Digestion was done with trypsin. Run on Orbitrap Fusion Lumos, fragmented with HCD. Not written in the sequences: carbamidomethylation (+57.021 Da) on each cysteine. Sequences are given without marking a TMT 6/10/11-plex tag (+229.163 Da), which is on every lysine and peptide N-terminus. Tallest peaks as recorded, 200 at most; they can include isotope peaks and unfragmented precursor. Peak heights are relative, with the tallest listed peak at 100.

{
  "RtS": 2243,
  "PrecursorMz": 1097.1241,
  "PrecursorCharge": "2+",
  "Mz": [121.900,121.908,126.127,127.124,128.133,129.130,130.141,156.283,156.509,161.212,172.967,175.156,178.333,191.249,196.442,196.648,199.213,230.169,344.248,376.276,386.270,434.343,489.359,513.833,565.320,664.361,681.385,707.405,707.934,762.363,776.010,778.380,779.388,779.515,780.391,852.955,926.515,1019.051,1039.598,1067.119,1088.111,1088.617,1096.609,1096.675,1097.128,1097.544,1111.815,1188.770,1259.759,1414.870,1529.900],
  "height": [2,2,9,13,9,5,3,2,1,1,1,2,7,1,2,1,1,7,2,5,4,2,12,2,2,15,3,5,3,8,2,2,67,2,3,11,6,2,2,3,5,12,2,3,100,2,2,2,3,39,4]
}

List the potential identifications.
RYDDPEVQKDIK
Estimated confidence: 98%

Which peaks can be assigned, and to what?
reporter ion at 126.127, reporter ion at 127.124, reporter ion at 128.133, reporter ion at 129.130, reporter ion at 130.141, intact tag at 230.169, y1 at 376.276, b1 at 386.270, y2 at 489.359, b3 at 664.361, y8++ at 707.934, b4-NH3 at 762.363, b4 at 779.388, b4 iso1 at 780.391, b10++ at 852.955, int PEVQKD at 926.515, parent-H2O++ at 1088.111, parent-NH3++ at 1088.617, parent++ at 1097.128, y6 at 1188.770, y8 at 1414.870, y9 at 1529.900

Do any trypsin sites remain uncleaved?
Number missed: 2, directly after R1 and K9.

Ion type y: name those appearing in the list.
y1, y2, y6, y8 and y9.

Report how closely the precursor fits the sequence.
Error -3.3 ppm vs. calculated m/z 1097.1278.